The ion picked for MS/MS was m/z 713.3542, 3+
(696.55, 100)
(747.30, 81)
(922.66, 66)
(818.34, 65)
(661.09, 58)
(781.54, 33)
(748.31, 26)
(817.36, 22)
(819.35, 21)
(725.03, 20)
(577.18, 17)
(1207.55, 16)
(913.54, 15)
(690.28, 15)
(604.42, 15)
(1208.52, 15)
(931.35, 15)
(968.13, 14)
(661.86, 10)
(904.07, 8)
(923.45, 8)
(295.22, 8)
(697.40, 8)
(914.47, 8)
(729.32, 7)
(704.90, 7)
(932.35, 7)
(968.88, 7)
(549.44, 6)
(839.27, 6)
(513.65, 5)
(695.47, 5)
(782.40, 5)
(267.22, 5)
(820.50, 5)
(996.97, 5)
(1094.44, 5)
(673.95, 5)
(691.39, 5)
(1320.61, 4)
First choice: FFPYYVYNLIAGLDEEGK (highly likely)
PTMs: none | Elemental formula: C104H144N20O29 | Error: -0.0 ppm | Stretches of unproven order: P3-V6, Y7-N8, D14-E16
Labelled peaks: 696.55 (b11²⁺); 747.30 (y7); 922.66 (y16²⁺); 818.34 (y8); 661.09 (b10²⁺ or y12²⁺); 781.54 (b13²⁺); 748.31 (y7 isotope); 817.36 (b6); 819.35 (y8 isotope); 725.03 (b12²⁺); 577.18 (y5); 1207.55 (b9); 913.54 (y16-H2O²⁺); 690.28 (y6); 604.42 (b9²⁺); 1208.52 (b9 isotope); 931.35 (y9); 968.13 (b16²⁺); 295.22 (b2); 729.32 (y7-H2O); 932.35 (y9 isotope); 513.65 (y10-H2O²⁺); 267.22 (a2); 996.97 (b17²⁺); 1094.44 (b8); 691.39 (y6 isotope); 1320.61 (b10)

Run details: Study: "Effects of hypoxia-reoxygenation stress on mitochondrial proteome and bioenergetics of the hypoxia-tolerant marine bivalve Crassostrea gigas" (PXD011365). The sample was taken from Magallana gigas. The protease used was trypsin. MS2 resolution: low (0.5 m/z tolerance).